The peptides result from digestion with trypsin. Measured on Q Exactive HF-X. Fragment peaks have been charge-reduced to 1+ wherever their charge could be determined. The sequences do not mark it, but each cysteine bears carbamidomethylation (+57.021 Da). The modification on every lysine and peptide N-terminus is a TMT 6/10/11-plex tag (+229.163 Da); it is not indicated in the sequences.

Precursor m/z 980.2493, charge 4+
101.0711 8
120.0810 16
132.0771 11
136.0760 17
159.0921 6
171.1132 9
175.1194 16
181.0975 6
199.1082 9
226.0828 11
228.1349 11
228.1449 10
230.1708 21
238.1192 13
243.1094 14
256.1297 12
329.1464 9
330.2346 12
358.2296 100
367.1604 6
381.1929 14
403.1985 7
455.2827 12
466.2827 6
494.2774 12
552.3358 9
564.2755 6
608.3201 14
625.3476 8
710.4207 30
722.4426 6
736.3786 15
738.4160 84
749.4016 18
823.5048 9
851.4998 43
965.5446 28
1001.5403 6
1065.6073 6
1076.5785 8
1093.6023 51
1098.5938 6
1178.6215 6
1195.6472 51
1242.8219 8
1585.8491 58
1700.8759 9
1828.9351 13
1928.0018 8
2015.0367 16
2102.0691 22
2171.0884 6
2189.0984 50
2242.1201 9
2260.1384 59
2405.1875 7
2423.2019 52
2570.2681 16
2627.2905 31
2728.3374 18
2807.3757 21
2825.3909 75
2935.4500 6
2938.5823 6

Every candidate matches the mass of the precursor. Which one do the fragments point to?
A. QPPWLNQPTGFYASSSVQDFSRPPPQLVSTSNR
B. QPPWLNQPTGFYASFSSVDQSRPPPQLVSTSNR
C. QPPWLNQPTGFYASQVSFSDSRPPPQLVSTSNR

QPPWLNQPTGFYASSSVQDFSRPPPQLVSTSNR (A).

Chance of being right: 0.99
Fragment assignments: 175.1194 -> y1 | 564.2755 -> y5 | 1001.5403 -> y9 | 1098.5938 -> y10 | 1195.6472 -> y11 | 1585.8491 -> y14 | 1700.8759 -> y15 | 1828.9351 -> y16 | 1928.0018 -> y17 | 2015.0367 -> y18 | 2102.0691 -> y19 | 2189.0984 -> y20 | 2260.1384 -> y21 | 2423.2019 -> y22 | 2570.2681 -> y23 | 2627.2905 -> y24 | 2728.3374 -> y25 | 2825.3909 -> y26 | 358.2296 -> b1 | 455.2827 -> b2 | 552.3358 -> b3 | 738.4160 -> b4 | 851.4998 -> b5 | 965.5446 -> b6 | 1093.6023 -> b7 | 1178.6215 -> y11-NH3 | 2171.0884 -> y20-H2O | 2242.1201 -> y21-H2O | 2405.1875 -> y22-H2O | 2807.3757 -> y26-H2O | 2935.4500 -> y27-H2O | 1076.5785 -> b7-NH3 | 330.2346 -> a1 | 710.4207 -> a4 | 823.5048 -> a5 | 1065.6073 -> a7 | 171.1132 -> int PT-CO | 181.0975 -> int PT-H2O | 199.1082 -> int PT | 228.1349 -> int LN | 238.1192 -> int PTG-H2O | 243.1094 -> int NQ | 256.1297 -> int PTG | 381.1929 -> int PPW | 403.1985 -> int PTGF | 494.2774 -> int PPWL | 608.3201 -> int PPWLN | 736.3786 -> int PPWLNQ | 101.0711 -> imm. Q | 120.0810 -> imm. F | 136.0760 -> imm. Y | 159.0921 -> imm. W | 230.1708 -> cleaved tag